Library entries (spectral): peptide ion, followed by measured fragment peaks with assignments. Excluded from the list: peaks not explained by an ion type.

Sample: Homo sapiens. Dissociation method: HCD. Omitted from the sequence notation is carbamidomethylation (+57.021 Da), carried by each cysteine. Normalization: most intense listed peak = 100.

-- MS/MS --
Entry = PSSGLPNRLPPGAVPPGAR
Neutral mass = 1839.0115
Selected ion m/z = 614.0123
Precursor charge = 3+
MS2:
157.097: 28 (a2);
167.082: 5 (b2-H2O);
175.119: 6 (y1);
185.092: 26 (b2);
249.145: 19 (y5 2+);
254.114: 8 (b3-H2O);
311.135: 5 (b4-H2O);
329.146: 12 (b4);
400.231: 8 (y4);
405.218: 6 (b8 2+);
414.235: 26 (a5);
442.230: 15 (b5);
459.762: 31 (y10 2+);
461.759: 14 (b9 2+);
480.257: 5 (y5-NH3);
497.284: 44 (y5);
510.285: 9 (b10 2+);
622.841: 6 (b13 2+);
623.341: 7 (b13 2+ 13C);
699.903: 100 (y14 2+);
724.410: 7 (y8);
756.444: 8 (y15 2+);
784.957: 16 (y16 2+);
809.422: 5 (b8);
821.463: 28 (y9);
828.472: 62 (y17 2+);
862.981: 7 (y18-H2O 2+);
871.988: 67 (y18 2+);
918.516: 16 (y10);
922.512: 17 (b9)
Assignment confidence: 99%

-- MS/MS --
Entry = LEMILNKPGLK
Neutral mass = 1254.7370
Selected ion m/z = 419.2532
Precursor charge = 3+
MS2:
129.102: 35 (y1-H2O);
130.086: 16 (y1-NH3);
147.113: 16 (y1);
215.139: 80 (a2);
217.137: 75 (internal-MI-CO);
233.096: 27 (internal-EM-CO);
243.133: 34 (b2);
245.132: 26 (internal-MI);
261.090: 27 (internal-EM);
268.165: 12 (internal-PGL);
356.162: 14 (b3-H2O);
374.175: 17 (b3);
385.250: 22 (y7 2+);
396.259: 12 (y4-H2O);
414.271: 99 (y4);
441.794: 27 (y8 2+);
507.315: 31 (y9 2+);
542.368: 21 (y5);
562.827: 30 (y10-H2O 2+);
571.836: 15 (y10 2+);
572.335: 18 (y10 2+ 13C);
639.381: 6 (y6-NH3);
656.410: 54 (y6);
769.493: 100 (y7);
882.575: 23 (y8)
Assignment confidence: 99%

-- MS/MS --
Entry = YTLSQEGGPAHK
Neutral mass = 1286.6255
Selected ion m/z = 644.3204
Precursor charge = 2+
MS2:
101.072: 44 (immonium Q);
110.072: 11 (immonium H);
129.103: 17 (y1-H2O);
130.087: 15 (y1-NH3);
136.076: 62 (immonium Y);
147.113: 29 (y1);
216.098: 18 (internal-SQ);
237.124: 66 (a2);
247.108: 43 (b2-H2O);
265.119: 52 (b2);
284.171: 20 (y2);
360.192: 27 (b3-H2O);
452.261: 8 (y4);
455.722: 20 (y9 2+);
509.283: 8 (y5);
512.265: 15 (y10 2+);
566.308: 40 (y6);
635.309: 7 (precursor-H2O 2+);
695.348: 42 (y7);
806.381: 24 (y8-NH3);
823.406: 14 (y8);
910.438: 100 (y9);
1023.520: 49 (y10);
1124.569: 7 (y11);
1141.530: 20 (b11)
Assignment confidence: 99%

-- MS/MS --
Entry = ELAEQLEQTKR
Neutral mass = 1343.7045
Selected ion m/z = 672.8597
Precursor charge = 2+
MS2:
101.072: 13 (immonium Q);
102.056: 20 (a1);
173.092: 16 (internal-AE-CO);
175.119: 57 (y1);
201.087: 35 (internal-AE);
215.139: 100 (a2);
225.124: 15 (b2-H2O);
243.134: 52 (b2);
258.109: 11 (internal-EQ);
296.161: 20 (b3-H2O);
314.171: 19 (b3);
329.146: 16 (internal-AEQ);
404.262: 18 (y3);
425.203: 12 (b4-H2O);
443.245: 13 (y7-NH3 2+);
507.273: 15 (y8-H2O 2+);
516.277: 14 (y8 2+);
532.321: 32 (y4);
551.797: 44 (y9 2+);
608.339: 12 (y10 2+);
661.363: 61 (y5);
663.855: 34 (precursor-H2O 2+);
667.333: 16 (b6-NH3);
774.447: 66 (y6);
885.482: 14 (y7-NH3);
902.506: 53 (y7);
1031.549: 39 (y8);
1102.586: 52 (y9)
Assignment confidence: 99%